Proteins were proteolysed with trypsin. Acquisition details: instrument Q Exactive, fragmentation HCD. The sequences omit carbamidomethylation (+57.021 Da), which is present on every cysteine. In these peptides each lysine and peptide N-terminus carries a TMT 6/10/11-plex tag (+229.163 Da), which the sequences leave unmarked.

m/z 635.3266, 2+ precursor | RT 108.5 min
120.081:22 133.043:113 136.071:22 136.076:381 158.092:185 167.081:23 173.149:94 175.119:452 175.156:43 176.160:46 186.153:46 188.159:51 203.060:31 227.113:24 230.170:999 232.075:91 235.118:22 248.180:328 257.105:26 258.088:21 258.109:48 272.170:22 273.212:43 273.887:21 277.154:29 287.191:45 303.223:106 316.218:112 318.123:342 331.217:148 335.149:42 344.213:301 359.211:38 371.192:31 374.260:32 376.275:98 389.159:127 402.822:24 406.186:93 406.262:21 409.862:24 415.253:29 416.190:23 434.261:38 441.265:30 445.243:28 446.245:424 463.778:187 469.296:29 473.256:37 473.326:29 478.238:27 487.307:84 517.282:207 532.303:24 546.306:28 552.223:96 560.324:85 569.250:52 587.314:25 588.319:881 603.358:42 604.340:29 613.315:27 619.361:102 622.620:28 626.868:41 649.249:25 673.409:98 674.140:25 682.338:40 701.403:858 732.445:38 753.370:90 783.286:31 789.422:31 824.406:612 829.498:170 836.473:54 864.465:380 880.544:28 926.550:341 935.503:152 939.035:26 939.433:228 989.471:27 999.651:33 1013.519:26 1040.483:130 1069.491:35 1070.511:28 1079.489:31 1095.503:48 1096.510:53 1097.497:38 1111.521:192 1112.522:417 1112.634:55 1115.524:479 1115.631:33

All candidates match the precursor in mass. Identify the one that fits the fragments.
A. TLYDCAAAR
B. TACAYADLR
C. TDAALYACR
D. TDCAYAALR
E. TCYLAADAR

Candidate C: TDAALYACR. Matched b and y ions: 3 for A, 3 for B, 15 for C, 5 for D and 3 for E.

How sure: 99%
Labelled peaks: 175.119 (y1), 335.149 (y2), 406.186 (y3), 569.250 (y4), 682.338 (y5), 753.370 (y6), 824.406 (y7), 939.433 (y8), 331.217 (b1), 446.245 (b2), 517.282 (b3), 588.319 (b4), 701.403 (b5), 864.465 (b6), 935.503 (b7), 158.092 (y1-NH3), 318.123 (y2-NH3), 389.159 (y3-NH3), 552.223 (y4-NH3), 303.223 (a1), 560.324 (a4), 673.409 (a5), 836.473 (a6), 232.075 (internal AC), 258.109 (internal DAA), 277.154 (internal LY), 371.192 (internal DAAL), 133.043 (imm C(cam)), 136.076 (imm Y), 230.170 (tag ion)